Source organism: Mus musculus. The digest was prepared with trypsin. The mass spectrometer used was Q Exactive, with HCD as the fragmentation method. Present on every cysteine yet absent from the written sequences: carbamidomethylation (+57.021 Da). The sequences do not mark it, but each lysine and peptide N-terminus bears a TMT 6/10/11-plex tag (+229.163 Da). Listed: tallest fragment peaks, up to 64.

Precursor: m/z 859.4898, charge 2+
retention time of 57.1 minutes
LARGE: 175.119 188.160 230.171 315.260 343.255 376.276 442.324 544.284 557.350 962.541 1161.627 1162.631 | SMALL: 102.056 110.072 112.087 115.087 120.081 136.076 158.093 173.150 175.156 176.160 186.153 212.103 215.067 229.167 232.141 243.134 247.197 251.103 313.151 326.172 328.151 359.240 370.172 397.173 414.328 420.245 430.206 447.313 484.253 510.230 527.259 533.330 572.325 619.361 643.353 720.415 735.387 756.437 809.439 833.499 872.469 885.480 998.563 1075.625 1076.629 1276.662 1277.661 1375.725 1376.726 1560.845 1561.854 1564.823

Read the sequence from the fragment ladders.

Neutral precursor mass: 1716.965 Da, from m/z 859.4898 at charge 2+.

Stepping through the y ions from the C-terminus, beginning from water plus a proton (19.018):
y1 175.119: +156.101 = R
y2 232.141: +57.022 = G
y 544.284: +312.143 = a stretch that the mass alone does not identify
y 643.353: +99.069 = V
y 756.437: +113.084 = L/I
y 885.480: +129.043 = E
y 998.563: +113.083 = L/I
y 1161.627: +163.064 = Y
y 1276.662: +115.035 = D
y 1375.725: +99.063 = V
The whole peptide (MH+) lies 342.25 above the last y ion, matching L/I with the terminal +229.16

Stepping through the b ions from the N-terminus, beginning from a proton (1.007):
b1 343.255: +342.248 = L/I with the terminal +229.16
b2 442.324: +99.069 = V
b3 557.350: +115.026 = D
b4 720.415: +163.065 = Y
b5 833.499: +113.084 = L/I
b6 962.541: +129.042 = E
b7 1075.625: +113.084 = L/I

Putting the steps together: LVDYLELV[gap 312.143]GR. This is not a full sequence. L is written for L/I.

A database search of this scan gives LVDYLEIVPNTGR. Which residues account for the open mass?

PNT accounts for the 312.143 gap (calc. 312.143).
The whole peptide comes to 1716.961 Da, against 1716.965 measured.

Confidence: 0.99
Matched peaks: 102.056: imm E | 112.087: imm R-NH3 | 136.076: imm Y | 158.093: y1-NH3 | 175.119: y1 | 212.103: int. PN | 230.171: whole tag | 232.141: y2 | 243.134: int. LE | 313.151: int. PNT | 315.260: a1 | 343.255: b1 | 370.172: int. PNTG | 414.328: a2 | 430.206: y4-NH3 | 442.324: b2 | 527.259: y5-NH3 | 544.284: y5 | 557.350: b3 | 643.353: y6 | 720.415: b4 | 756.437: y7 | 833.499: b5 | 885.480: y8 | 962.541: b6 | 998.563: y9 | 1075.625: b7 | 1076.629: b7 M+1 | 1161.627: y10 | 1162.631: y10 M+1 | 1276.662: y11 | 1277.661: y11 M+1 | 1375.725: y12 | 1376.726: y12 M+1